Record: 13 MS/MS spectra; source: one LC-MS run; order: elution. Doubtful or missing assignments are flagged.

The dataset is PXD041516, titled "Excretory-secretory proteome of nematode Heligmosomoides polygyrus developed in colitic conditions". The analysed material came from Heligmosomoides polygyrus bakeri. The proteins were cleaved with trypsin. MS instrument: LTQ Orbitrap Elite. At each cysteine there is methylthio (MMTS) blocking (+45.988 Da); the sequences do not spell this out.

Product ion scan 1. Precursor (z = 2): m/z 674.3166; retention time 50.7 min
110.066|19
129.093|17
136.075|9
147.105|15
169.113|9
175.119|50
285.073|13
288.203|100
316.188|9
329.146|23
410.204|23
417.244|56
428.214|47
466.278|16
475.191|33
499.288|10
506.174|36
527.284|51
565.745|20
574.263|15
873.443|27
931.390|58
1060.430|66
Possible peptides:
1. SLHDAGNVDELR with a sodium ion in place of a proton (+21.982 Da) (unlocalised) (prob. 40%)
Assignments: 175.119 y(1), 288.203 y(2), 417.244 y(3), 873.443 y(8), 574.263 y(10)++, 475.191 b(4), 931.390 b(9), 1060.430 b(10), 428.214 y(8)-H2O++, 565.745 y(10)-NH3++, 329.146 int NVD

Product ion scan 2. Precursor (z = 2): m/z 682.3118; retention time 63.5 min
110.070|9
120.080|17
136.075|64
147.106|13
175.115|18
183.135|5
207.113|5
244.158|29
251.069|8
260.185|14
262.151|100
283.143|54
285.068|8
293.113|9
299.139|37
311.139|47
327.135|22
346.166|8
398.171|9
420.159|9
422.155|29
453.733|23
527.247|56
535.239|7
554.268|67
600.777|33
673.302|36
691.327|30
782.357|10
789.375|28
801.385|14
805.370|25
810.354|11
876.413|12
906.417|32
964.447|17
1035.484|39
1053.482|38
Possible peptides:
1. YFFTNHP(+15.99)EHR (prob. 60%)
2. YFFTNHPEH(+15.99)R (prob. 10%)
Assignments for the leading candidate: 554.268 y(4), 691.327 y(5), 346.166 y(5)++, 805.370 y(6), 906.417 y(7), 1053.482 y(8), 527.247 y(8)++, 600.777 y(9)++, 311.139 b(2), 673.302 b(5), 810.354 b(6), 1035.484 y(8)-H2O, 283.143 a(2), 782.357 a(6), 110.070 H immonium, 120.080 F immonium, 136.075 Y immonium

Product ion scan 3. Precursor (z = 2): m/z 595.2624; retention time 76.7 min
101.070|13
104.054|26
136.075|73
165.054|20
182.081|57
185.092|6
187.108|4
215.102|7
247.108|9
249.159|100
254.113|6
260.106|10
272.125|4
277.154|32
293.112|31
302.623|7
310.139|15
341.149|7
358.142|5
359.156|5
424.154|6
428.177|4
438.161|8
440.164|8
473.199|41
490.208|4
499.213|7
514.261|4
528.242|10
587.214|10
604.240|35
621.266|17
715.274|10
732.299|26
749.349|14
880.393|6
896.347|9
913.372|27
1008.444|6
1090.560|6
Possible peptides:
1. YLPSSSNMQY (prob. 75%)
Assignments: 182.081 y(1), 310.139 y(2), 913.372 y(8), 277.154 b(2), 749.349 b(7), 880.393 b(8), 1008.444 b(9), 293.112 y(2)-NH3, 424.154 y(3)-NH3, 896.347 y(8)-NH3, 249.159 a(2), 185.092 int PS, 254.113 int PSS-H2O, 260.106 int MQ, 272.125 int PSS, 359.156 int PSSS, 473.199 int PSSSN, 604.240 int PSSSNM, 101.070 Q immonium, 104.054 M immonium, 136.075 Y immonium

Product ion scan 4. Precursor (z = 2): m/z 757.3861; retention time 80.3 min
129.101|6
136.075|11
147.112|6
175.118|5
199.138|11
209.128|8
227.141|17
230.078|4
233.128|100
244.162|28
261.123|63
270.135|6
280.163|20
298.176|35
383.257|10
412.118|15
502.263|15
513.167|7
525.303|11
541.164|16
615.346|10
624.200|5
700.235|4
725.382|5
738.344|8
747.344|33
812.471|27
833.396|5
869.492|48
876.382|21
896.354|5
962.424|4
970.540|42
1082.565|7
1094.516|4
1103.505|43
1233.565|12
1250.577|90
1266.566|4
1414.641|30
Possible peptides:
1. (+26.02)-LSAINLENNETNR (prob. 85%)
Assignments: 175.118 y(1), 747.344 y(6), 876.382 y(7), 1103.505 y(9), 227.141 b(2), 298.176 b(3), 525.303 b(5), 209.128 b(2)-H2O, 280.163 b(3)-H2O

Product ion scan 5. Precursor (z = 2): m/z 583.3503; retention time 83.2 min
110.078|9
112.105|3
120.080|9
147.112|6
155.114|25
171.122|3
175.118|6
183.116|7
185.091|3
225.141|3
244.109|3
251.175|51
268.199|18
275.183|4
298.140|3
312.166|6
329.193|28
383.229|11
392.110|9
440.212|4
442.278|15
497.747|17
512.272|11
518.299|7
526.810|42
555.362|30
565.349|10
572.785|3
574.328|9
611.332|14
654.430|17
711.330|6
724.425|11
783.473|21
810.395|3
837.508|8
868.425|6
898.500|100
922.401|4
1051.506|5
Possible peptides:
1. (+26.02)-LKDEVLLPGR (prob. 80%)
Assignments: 175.118 y(1), 329.193 y(3), 442.278 y(4), 555.362 y(5), 654.430 y(6), 783.473 y(7), 898.500 y(8), 268.199 b(2), 383.229 b(3), 512.272 b(4), 724.425 b(6), 837.508 b(7), 312.166 y(3)-NH3, 251.175 b(2)-NH3

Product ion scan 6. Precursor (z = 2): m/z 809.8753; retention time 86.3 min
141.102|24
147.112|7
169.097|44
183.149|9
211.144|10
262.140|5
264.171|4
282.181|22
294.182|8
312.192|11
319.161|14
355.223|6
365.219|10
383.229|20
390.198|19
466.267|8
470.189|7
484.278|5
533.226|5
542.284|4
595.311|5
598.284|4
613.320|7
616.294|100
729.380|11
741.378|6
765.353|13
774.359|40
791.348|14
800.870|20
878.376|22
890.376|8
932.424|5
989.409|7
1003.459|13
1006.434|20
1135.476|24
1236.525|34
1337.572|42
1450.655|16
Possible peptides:
1. APLTTEQCIPEAGDK (prob. 99%)
Assignments: 147.112 y(1), 262.140 y(2), 319.161 y(3), 390.198 y(4), 616.294 y(6), 729.380 y(7), 878.376 y(8), 1006.434 y(9), 1135.476 y(10), 1236.525 y(11), 1337.572 y(12), 1450.655 y(13), 774.359 y(14)++, 169.097 b(2), 282.181 b(3), 383.229 b(4), 484.278 b(5), 613.320 b(6), 741.378 b(7), 890.376 b(8), 1003.459 b(9), 598.284 y(6)-H2O, 989.409 y(9)-NH3, 765.353 y(14)-H2O++, 264.171 b(3)-H2O, 365.219 b(4)-H2O, 466.267 b(5)-H2O, 595.311 b(6)-H2O, 141.102 a(2), 800.870 prec-H2O++, 183.149 int PL-CO, 211.144 int PL, 294.182 int PLT-H2O, 312.192 int PLT, 470.189 int PEAGD, 542.284 int PLTTE

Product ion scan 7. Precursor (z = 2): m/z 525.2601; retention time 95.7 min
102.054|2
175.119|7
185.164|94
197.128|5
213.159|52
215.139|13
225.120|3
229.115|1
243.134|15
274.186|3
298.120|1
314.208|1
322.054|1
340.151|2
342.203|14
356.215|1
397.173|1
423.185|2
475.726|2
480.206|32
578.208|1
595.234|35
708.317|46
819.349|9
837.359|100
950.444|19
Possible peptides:
1. VLELDGCVR (prob. 99%)
Assignments: 175.119 y(1), 274.186 y(2), 423.185 y(3), 480.206 y(4), 595.234 y(5), 298.120 y(5)++, 708.317 y(6), 837.359 y(7), 950.444 y(8), 475.726 y(8)++, 213.159 b(2), 342.203 b(3), 578.208 y(5)-NH3, 819.349 y(7)-H2O, 185.164 a(2), 314.208 a(3), 215.139 int LE-CO, 243.134 int LE, 322.054 int DGC, 102.054 E immonium

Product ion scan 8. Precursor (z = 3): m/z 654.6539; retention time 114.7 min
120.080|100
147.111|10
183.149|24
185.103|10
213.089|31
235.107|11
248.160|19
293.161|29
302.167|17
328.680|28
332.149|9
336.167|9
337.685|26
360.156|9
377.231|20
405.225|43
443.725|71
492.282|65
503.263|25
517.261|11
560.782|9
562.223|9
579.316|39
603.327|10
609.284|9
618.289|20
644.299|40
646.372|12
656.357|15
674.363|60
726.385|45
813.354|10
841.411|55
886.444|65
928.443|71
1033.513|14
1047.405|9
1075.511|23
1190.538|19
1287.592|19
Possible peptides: unidentified

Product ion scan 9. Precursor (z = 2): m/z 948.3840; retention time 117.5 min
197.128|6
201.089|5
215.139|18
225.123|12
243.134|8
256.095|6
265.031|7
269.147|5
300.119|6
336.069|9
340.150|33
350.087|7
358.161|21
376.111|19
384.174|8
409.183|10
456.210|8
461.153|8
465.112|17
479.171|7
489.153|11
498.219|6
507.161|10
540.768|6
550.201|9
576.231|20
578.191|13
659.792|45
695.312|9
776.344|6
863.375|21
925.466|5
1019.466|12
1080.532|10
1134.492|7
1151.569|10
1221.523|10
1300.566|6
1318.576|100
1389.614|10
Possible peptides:
1. ELDCAPSDGVSTVSIHAC (prob. 99%)
Assignments: 376.111 y(3), 576.231 y(5), 776.344 y(7), 863.375 y(8), 1019.466 y(10), 1134.492 y(11), 1221.523 y(12), 1318.576 y(13), 659.792 y(13)++, 1389.614 y(14), 695.312 y(14)++, 243.134 b(2), 358.161 b(3), 507.161 b(4), 578.191 b(5), 1300.566 y(13)-H2O, 225.123 b(2)-H2O, 340.150 b(3)-H2O, 489.153 b(4)-H2O, 215.139 a(2), 550.201 a(5), 265.031 int DC, 300.119 int PSD, 336.069 int DCA, 456.210 int PSDGV

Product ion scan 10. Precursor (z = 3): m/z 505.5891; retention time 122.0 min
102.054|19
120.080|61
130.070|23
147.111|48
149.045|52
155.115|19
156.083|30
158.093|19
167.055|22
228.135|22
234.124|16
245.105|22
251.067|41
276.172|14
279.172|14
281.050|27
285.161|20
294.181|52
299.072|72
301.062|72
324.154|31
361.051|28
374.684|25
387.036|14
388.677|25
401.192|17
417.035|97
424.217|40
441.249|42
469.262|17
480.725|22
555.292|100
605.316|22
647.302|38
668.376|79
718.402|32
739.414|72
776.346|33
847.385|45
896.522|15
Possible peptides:
1. (+26.02)-FKTEDEALNFFK (prob. 65%)
Assignments: 147.111 y(1), 294.181 y(2), 441.249 y(3), 555.292 y(4), 668.376 y(5), 739.414 y(6), 647.302 b(5), 324.154 b(5)++, 776.346 b(6), 388.677 b(6)++, 847.385 b(7), 276.172 y(2)-H2O, 285.161 b(2)-NH3, 228.135 int LN, 102.054 E immonium, 120.080 F immonium

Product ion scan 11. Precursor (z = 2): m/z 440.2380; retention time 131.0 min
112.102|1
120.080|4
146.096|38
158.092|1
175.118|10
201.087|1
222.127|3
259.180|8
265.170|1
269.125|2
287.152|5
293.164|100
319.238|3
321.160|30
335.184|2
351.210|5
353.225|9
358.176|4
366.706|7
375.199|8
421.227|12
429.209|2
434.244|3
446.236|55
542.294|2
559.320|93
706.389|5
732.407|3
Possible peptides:
1. (+26.02)-FFIAAER (prob. 80%)
Assignments: 175.118 y(1), 375.199 y(3), 446.236 y(4), 559.320 y(5), 706.389 y(6), 321.160 b(2), 434.244 b(3), 158.092 y(1)-NH3, 358.176 y(3)-NH3, 429.209 y(4)-NH3, 542.294 y(5)-NH3, 146.096 a(1), 293.164 a(2), 201.087 int AE, 120.080 F immonium

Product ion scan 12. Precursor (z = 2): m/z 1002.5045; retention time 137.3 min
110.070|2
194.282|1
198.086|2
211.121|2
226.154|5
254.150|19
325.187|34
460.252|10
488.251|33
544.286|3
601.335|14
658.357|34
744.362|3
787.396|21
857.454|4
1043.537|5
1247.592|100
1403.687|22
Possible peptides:
1. (+26.02)-VQAYLGVPYAEPPVGCLR (prob. 40%)
Assignments: 787.396 y(7), 1247.592 y(11), 1403.687 y(13), 254.150 b(2), 325.187 b(3), 488.251 b(4), 601.335 b(5), 658.357 b(6), 226.154 a(2)

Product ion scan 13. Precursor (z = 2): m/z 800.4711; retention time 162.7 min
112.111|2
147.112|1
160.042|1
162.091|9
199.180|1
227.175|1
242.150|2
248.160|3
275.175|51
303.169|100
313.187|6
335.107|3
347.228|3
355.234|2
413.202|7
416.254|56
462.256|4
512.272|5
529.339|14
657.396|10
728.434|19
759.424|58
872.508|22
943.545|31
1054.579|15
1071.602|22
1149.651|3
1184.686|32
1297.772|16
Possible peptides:
1. (+26.02)-IYILQALPSLDVTK (prob. 85%)
Assignments: 147.112 y(1), 248.160 y(2), 347.228 y(3), 462.256 y(4), 759.424 y(7), 872.508 y(8), 943.545 y(9), 1071.602 y(10), 1184.686 y(11), 1297.772 y(12), 303.169 b(2), 416.254 b(3), 529.339 b(4), 657.396 b(5), 728.434 b(6), 1054.579 y(10)-NH3, 112.111 a(1), 275.175 a(2), 199.180 int IL-CO, 227.175 int IL, 242.150 int LQ, 313.187 int LQA, 355.234 int ILQ, 413.202 int PSLD, 512.272 int PSLDV